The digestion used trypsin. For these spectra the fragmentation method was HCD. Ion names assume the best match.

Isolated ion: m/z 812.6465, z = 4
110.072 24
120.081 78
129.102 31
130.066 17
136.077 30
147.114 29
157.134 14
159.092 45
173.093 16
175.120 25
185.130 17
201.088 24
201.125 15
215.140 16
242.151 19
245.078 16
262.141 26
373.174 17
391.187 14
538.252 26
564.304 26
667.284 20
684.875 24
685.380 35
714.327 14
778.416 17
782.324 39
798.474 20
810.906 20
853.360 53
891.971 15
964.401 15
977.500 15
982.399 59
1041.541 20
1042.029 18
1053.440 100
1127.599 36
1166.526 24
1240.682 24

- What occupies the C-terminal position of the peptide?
  K, that is, lysine.

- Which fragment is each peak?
  120.081 [imm F] | 129.102 [b2^2+] | 147.114 [y1] | 157.134 [internal-AI-CO] | 159.092 [imm W] | 173.093 [internal-EA-CO] | 185.130 [internal-AI] | 201.088 [internal-EA] | 242.151 [internal-IQ] | 245.078 [internal-ED] | 262.141 [y2] | 373.174 [y3-H2O] | 391.187 [y3] | 538.252 [y4] | 564.304 [b10^2+] | 684.875 [b12^2+] | 685.380 [b12^2+ isotope] | 782.324 [y6] | 798.474 [b7] | 853.360 [y7] | 891.971 [b15^2+] | 964.401 [y8-H2O] | 977.500 [b17^2+] | 982.399 [y8] | 1041.541 [b18^2+] | 1053.440 [y9] | 1127.599 [b10] | 1166.526 [y10] | 1240.682 [b11]

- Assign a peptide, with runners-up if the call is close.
  KKIEDAIEEAIQWLDGNQLAEADEFEDK [very high, 99%]